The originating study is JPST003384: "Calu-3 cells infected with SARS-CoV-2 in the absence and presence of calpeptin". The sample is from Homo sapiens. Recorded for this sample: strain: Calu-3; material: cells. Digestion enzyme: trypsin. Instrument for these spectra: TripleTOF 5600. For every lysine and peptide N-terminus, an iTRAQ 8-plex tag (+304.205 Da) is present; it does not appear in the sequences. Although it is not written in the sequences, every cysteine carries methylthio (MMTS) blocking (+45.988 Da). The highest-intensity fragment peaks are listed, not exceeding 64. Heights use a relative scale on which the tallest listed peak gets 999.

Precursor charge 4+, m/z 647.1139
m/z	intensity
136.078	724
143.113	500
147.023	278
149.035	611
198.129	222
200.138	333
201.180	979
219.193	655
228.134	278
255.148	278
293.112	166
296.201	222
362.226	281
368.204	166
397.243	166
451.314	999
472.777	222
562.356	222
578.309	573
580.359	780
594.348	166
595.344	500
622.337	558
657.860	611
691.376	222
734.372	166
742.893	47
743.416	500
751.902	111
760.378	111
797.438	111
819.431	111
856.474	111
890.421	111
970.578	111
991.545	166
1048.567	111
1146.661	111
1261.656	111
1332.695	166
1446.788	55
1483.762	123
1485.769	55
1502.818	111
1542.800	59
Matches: {"GTDLWLGVDALGLNIYEK": "probable, 90%"}
PTMs: only the fixed ones
Molecular formula: C105[13C]14H189N27[15N]2O34
Theoretical neutral mass: 2584.4362 Da
Error: -3.8 ppm
Intensity explained: 36%
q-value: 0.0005
Protein match: Ezrin (EZR, P15311)
Position in protein: 213-230
Precursor neutral mass: 2584.426 Da
Order taken from the database: T2-D3, W5-V8, L11-G12, L13-I15
What each peak is: y1 at 451.314, y2 at 580.359, y3 at 743.416, b1 at 362.226, b3 at 578.309, b4 at 691.376, b8 at 1146.661, b9 at 1261.656, b10 at 1332.695, b12 at 1502.818, y2-H2O at 562.356, imm(Y) at 136.078